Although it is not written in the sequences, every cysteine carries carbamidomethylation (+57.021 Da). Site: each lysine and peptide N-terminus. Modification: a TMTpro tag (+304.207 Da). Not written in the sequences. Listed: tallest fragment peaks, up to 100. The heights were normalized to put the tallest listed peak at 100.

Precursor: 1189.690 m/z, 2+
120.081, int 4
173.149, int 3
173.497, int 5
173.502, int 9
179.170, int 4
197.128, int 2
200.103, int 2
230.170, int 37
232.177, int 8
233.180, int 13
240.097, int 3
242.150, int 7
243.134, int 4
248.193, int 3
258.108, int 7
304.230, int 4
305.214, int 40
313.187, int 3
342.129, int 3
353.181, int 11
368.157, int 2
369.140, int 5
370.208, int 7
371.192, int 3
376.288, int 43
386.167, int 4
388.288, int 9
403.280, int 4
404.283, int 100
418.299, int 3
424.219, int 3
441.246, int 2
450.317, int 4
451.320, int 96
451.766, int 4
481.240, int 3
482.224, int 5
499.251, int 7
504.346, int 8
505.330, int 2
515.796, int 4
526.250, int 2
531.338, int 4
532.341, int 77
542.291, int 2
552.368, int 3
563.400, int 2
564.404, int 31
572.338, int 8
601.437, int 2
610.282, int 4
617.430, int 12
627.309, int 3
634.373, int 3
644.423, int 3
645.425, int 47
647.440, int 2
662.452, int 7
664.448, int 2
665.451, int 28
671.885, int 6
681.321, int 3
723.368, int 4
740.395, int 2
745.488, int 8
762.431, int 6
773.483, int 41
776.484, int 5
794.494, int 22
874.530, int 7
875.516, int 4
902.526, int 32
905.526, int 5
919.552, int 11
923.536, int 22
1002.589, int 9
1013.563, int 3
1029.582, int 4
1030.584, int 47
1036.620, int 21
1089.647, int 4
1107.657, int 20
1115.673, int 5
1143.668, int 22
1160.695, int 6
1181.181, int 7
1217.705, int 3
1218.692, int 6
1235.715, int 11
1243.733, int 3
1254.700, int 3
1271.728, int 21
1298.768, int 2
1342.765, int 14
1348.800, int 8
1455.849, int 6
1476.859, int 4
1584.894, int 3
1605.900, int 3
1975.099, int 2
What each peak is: 451.320 -> y1 +K, 564.404 -> y2 +L, 665.451 -> y3 +T, 794.494 -> y4 +E, 923.536 -> y5 +E, 1036.620 -> y6 +L, 1107.657 -> y7 +A, 1235.715 -> y8 +Q, 1348.800 -> y9 +L, 1476.859 -> y10 +Q, 1605.900 -> y11 +E, 1975.099 -> y14 +QLQ, 404.283 -> b1 +V, 532.341 -> b2 +Q, 645.425 -> b3 +L, 773.483 -> b4 +Q, 902.526 -> b5 +E, 1030.584 -> b6 +Q, 1143.668 -> b7 +L, 1271.728 -> b8 +Q, 1342.765 -> b9 +A, 1455.849 -> b10 +L, 1584.894 -> b11 +E, 647.440 -> y3-H2O, 776.484 -> y4-H2O, 905.526 -> y5-H2O, 1089.647 -> y7-H2O, 1217.705 -> y8-H2O, 1218.692 -> y8-NH3, 1013.563 -> b6-NH3, 1254.700 -> b8-NH3, 376.288 -> a1, 504.346 -> a2, 617.430 -> a3, 745.488 -> a4, 874.530 -> a5, 1002.589 -> a6, 1115.673 -> a7, 1243.733 -> a8, 1181.181 -> precursor-NH3(2+), 200.103 -> internal QA, 240.097 -> internal QE-H2O, 242.150 -> internal QL, 243.134 -> internal LE, 258.108 -> internal QE, 313.187 -> internal LQA, 353.181 -> internal LQE-H2O, 368.157 -> internal QEQ-H2O, 370.208 -> internal QLQ, 371.192 -> internal LQE, 386.167 -> internal QEQ, 441.246 -> internal QLQA, 499.251 -> internal QLQE, 305.214 -> whole tag
Match: VQLQEQLQALEETLK
How sure: near certain, 99%
Mods: only the fixed ones; Elemental formula: C93[13C]14H182N22[15N]4O33; Bonds covered: 14 of 14; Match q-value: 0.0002; Source protein: Nuclear mitotic apparatus protein 1 (Numa1, F1LW91); Protein positions: 692-706

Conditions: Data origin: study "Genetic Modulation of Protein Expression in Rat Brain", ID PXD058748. Organism: Rattus norvegicus. Sample conditions: material: whole brain. Proteins were digested with trypsin. Run on Orbitrap Fusion, fragmented with HCD.